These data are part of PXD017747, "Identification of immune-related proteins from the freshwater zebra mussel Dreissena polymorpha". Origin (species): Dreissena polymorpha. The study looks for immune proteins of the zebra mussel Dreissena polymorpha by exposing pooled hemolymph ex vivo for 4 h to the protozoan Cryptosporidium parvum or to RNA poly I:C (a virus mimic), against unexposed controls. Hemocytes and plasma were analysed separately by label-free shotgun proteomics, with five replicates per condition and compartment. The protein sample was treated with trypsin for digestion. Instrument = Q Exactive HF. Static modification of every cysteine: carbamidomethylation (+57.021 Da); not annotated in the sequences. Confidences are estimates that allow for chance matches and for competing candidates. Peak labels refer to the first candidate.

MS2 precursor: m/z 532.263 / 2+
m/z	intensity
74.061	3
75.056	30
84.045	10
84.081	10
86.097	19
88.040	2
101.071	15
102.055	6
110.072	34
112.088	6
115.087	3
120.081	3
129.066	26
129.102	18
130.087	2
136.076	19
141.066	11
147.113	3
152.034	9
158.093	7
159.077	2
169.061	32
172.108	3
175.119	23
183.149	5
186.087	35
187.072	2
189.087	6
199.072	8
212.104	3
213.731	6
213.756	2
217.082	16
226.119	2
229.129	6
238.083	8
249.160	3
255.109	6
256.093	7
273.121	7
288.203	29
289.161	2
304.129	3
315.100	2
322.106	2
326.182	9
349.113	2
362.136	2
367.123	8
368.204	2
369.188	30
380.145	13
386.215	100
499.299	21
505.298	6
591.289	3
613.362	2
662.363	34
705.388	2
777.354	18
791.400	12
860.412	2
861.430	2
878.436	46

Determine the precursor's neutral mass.
Multiplying (m/z − 1.00728) by 2 gives a neutral mass of 1062.511 Da.

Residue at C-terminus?
Residue: arginine (R).

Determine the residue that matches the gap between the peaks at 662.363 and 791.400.
Gap: 129.037 | Match: glutamate (E) | Residue mass: 129.043

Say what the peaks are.
175.119 -> y1, 289.161 -> y3, 386.215 -> y4, 499.299 -> y5, 662.363 -> y6, 791.400 -> y7, 878.436 -> y8, 186.087 -> b2, 273.121 -> b3, 368.204 -> y4-H2O, 369.188 -> y4-NH3, 169.061 -> b2-NH3, 255.109 -> b3-H2O, 256.093 -> b3-NH3, 158.093 -> a2, 189.087 -> SE-CO internal, 199.072 -> SE-H2O internal, 212.104 -> PGG internal, 217.082 -> SE internal, 362.136 -> SEY-H2O internal, 380.145 -> SEY internal, 84.045 -> E-H2O immonium, 86.097 -> L/I immonium, 101.071 -> Q immonium, 102.055 -> E immonium, 112.088 -> R-NH3 immonium, 136.076 -> Y immonium

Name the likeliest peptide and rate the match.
{"GQSEYIPGGR": "almost certain"}

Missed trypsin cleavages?
It has none.